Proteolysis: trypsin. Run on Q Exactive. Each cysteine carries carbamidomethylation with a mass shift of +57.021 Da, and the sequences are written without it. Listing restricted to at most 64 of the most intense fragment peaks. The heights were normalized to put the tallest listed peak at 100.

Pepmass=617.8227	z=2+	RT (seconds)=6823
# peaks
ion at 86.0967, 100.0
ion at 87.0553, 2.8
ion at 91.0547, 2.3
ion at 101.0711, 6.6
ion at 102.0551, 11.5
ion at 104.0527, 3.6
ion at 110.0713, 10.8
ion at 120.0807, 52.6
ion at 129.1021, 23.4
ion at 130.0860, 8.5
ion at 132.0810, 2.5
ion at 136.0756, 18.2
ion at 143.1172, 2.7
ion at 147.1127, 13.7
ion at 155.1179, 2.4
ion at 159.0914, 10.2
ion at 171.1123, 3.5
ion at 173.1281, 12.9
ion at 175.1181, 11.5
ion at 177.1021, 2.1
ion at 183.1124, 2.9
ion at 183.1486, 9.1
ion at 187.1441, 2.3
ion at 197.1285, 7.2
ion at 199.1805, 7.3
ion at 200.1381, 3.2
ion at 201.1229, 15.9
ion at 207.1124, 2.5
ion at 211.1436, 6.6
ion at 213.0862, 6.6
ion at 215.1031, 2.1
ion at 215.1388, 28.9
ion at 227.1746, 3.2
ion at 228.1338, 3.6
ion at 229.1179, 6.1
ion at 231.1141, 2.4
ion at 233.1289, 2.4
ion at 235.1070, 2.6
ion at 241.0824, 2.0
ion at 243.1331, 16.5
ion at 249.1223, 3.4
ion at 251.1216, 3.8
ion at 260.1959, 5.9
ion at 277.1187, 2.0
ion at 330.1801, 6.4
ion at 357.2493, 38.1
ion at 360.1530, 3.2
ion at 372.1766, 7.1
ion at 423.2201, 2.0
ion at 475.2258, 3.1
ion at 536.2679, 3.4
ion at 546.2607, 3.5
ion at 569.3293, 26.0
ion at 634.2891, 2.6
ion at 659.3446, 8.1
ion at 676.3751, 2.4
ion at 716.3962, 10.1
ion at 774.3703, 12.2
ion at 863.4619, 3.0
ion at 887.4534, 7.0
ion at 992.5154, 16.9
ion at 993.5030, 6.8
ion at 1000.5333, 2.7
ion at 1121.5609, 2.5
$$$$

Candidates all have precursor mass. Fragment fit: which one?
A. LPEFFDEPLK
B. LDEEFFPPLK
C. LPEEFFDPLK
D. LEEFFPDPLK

Choice D (LEEFFPDPLK). Matching b and y ions: 5 for A, 5 for B, 5 for C and 10 for D.

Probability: 0.99
Explained peaks: 86.0967 Imm-L/I | 102.0551 Imm-E | 120.0807 Imm-F | 129.1021 y1-18 | 130.0860 y1-17 | 147.1127 y1 | 183.1486 PL-28 internal | 211.1436 PL internal | 213.0862 PD internal | 215.1388 a2 | 243.1331 b2 | 249.1223 EF-28 internal | 260.1959 y2 | 277.1187 EF internal | 357.2493 y3 | 360.1530 FPD internal | 372.1766 b3 | 423.2201 PDPL internal | 569.3293 y5 | 716.3962 y6 | 863.4619 y7 | 992.5154 y8 | 1121.5609 y9